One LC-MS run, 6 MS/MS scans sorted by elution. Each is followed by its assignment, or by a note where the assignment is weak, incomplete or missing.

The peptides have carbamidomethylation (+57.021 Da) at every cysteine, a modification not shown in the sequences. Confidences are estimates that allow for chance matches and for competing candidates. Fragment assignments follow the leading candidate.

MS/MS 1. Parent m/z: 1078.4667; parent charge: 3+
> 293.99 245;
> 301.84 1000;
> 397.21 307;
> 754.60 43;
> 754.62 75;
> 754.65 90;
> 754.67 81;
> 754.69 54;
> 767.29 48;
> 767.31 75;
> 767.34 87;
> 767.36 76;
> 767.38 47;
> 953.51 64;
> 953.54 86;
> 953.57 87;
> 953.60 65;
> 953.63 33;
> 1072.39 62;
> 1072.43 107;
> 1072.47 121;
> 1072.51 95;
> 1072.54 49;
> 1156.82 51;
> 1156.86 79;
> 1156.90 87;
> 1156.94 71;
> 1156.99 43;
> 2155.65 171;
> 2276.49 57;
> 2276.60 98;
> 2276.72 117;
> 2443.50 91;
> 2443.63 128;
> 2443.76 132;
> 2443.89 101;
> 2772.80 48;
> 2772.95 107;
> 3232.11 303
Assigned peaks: nothing assigned
Candidate: no peptide assigned

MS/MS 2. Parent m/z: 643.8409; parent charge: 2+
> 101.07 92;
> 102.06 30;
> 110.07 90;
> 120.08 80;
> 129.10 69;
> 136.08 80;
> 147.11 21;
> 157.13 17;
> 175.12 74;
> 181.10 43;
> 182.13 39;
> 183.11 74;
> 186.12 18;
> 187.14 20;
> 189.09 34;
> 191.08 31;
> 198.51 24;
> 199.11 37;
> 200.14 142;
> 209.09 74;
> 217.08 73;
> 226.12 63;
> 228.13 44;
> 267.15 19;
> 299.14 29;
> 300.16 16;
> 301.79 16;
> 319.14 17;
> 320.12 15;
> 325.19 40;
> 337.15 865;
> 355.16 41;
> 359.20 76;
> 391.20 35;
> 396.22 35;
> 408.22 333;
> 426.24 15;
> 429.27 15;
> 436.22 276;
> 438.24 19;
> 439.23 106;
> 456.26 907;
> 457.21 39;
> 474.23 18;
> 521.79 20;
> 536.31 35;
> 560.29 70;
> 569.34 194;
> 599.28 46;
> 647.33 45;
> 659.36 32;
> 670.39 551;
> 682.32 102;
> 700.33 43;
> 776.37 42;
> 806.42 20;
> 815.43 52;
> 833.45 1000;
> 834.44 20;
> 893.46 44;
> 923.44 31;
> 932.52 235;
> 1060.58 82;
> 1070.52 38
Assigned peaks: nothing assigned
Candidate: not identified

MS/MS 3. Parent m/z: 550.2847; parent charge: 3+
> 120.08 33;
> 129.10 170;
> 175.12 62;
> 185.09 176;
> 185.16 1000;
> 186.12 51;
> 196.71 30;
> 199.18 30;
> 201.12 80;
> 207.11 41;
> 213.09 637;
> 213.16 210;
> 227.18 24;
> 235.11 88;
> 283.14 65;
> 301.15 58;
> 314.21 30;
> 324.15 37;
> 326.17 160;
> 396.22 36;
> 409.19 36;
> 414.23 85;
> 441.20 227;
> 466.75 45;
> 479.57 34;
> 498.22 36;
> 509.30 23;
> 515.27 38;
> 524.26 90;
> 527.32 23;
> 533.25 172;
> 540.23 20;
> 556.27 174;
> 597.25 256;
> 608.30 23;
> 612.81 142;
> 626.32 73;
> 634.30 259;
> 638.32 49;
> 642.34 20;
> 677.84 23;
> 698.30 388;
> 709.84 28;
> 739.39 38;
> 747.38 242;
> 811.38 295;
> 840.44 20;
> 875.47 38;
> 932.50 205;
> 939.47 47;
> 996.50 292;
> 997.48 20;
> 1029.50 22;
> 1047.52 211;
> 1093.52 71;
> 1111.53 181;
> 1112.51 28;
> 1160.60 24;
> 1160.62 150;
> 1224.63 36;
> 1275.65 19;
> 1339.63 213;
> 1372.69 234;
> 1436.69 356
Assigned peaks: nothing assigned
Candidate: not identified

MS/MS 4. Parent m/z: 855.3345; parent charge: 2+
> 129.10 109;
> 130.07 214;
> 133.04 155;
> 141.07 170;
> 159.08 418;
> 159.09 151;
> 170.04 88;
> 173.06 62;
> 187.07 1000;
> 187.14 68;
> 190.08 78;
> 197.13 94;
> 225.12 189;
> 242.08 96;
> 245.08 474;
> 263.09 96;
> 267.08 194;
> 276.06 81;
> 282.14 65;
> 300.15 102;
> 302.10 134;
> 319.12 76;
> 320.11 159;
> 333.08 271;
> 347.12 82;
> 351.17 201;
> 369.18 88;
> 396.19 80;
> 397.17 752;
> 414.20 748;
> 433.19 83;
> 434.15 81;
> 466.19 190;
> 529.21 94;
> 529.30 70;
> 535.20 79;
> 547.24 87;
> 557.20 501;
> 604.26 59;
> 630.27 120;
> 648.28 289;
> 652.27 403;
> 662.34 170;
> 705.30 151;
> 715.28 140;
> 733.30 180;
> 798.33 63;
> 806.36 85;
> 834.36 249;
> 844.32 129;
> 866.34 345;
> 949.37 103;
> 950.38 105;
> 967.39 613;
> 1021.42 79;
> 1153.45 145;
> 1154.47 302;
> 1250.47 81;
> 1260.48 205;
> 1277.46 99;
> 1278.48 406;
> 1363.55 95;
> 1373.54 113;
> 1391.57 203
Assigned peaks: nothing assigned
Candidate: unassigned

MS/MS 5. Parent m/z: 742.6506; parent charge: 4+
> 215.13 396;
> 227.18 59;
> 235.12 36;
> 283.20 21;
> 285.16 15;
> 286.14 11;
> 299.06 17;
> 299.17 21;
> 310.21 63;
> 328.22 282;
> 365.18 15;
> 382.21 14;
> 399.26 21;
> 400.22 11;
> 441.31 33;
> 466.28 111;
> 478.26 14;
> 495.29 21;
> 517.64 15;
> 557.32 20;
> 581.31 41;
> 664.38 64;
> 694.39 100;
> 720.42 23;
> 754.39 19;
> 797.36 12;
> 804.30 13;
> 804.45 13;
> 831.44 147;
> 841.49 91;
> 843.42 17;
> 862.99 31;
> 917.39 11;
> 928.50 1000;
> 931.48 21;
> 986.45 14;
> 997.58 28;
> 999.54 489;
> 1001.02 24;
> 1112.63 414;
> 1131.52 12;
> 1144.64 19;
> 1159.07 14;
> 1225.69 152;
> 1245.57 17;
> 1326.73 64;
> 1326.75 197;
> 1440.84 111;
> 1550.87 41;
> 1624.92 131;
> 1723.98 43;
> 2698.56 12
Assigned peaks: nothing assigned
Candidate: no confident match
Seems to contain ions of: LLTLEEVGEVFGVPVNLKDR, 3+, precursor 743.08. Ions: 227.18 b2 | 328.22 b3 | 441.31 b4 | 841.49 y7 | 997.58 y9 | 1144.64 y10

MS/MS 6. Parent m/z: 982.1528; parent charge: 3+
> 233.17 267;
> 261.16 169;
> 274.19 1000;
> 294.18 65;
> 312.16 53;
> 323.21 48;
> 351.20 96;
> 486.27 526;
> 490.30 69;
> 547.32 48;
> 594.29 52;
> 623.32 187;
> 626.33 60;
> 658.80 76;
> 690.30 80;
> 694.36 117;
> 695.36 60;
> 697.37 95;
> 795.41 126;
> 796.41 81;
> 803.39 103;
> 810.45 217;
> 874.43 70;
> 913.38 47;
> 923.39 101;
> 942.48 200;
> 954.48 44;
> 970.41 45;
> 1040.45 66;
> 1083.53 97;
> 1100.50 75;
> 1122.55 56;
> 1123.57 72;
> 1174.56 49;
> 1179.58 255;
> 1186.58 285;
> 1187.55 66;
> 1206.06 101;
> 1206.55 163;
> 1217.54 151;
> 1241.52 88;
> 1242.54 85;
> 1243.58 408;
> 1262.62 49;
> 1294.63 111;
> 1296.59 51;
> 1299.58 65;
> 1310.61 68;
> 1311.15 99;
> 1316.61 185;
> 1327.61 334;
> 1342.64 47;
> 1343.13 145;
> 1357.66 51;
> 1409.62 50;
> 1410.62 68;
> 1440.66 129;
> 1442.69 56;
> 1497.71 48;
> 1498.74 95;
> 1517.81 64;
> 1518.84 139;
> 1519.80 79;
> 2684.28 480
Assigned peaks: nothing assigned
Candidate: none found
Seems to contain ions of: IFPPGVFQALSGEEDLGPM[Oxidation]FTAHPDVR, 3+, precursor 981.82. Ions: 261.16 b2 | 274.19 y2 | 486.27 y4 | 623.32 y5 | 694.36 y6 | 795.41 y7 | 942.48 y8 | 1243.58 y11

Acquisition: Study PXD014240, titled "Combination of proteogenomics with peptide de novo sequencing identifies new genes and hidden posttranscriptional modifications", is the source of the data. Sample: Sordaria macrospora. Sample conditions: strain: R19027 (wild type); genotype: wild type; genome: PRJNA391581; material: mycelium; time: 7 days; medium: BMM liquid medium; method: trypsin digestion, pH 8. The proteins were cleaved with trypsin.